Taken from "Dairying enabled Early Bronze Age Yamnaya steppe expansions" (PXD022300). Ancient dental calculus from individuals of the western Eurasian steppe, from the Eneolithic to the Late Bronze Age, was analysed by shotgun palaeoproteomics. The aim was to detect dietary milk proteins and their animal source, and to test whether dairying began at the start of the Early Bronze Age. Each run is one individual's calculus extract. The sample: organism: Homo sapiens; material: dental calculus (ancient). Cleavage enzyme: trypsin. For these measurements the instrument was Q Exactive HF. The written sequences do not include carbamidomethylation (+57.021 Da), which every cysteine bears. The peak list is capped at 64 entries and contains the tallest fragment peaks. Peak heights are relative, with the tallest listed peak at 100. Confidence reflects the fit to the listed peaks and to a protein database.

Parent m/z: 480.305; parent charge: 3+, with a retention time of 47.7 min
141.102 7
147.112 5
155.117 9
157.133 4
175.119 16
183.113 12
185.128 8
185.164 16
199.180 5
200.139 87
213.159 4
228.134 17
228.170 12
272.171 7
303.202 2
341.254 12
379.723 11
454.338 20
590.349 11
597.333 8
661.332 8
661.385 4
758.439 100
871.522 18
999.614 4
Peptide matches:
* NIIVKIPATSVGVK (99%)
Calculated mass: 1437.8919 Da | Matched intensity: 79% | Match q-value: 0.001 | Observed mass: 1437.893 Da
Marked peaks:
ion	m/z
y1	147.112
y3	303.202
y6	590.349
y7	661.385
y8	758.439
y8^2+	379.723
y9	871.522
y10	999.614
b2	228.134
y2-H2O	228.170
a2	200.139
int(IV-CO)	185.164
int(IV)	213.159
int(IVK)	341.254
int(IIVK)	454.338